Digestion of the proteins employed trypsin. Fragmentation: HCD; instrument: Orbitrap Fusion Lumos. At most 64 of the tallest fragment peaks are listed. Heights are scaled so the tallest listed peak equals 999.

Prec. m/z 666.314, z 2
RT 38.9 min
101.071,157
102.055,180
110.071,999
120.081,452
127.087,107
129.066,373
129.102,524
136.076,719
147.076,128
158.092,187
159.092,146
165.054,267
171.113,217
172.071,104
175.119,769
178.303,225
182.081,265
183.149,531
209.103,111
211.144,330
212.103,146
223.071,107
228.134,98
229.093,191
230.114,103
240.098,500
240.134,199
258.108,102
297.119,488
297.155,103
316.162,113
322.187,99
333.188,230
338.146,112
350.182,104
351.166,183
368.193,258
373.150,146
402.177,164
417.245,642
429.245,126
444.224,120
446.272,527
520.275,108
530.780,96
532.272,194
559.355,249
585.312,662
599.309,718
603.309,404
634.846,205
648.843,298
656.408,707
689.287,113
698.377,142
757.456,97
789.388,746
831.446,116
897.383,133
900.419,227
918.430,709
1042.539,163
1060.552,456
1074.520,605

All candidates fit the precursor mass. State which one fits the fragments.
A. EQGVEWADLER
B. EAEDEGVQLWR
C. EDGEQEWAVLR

Best fit: A
b and y ions matched to peaks: 8 for A, 1 for B and 1 for C.

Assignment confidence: firm, 99%
What each peak is:
ion	m/z
y1	175.119
y6	789.388
y7	918.430
y3	417.245
y9	1074.520
b2-H2O	240.098
b3-H2O	297.119
y5	603.309
y7-H2O	900.419
y4	532.272
y1-NH3	158.092
a1	102.055
imm(Q)	101.071
int WAD	373.150
imm(W)	159.092
a2	230.114
b2	258.108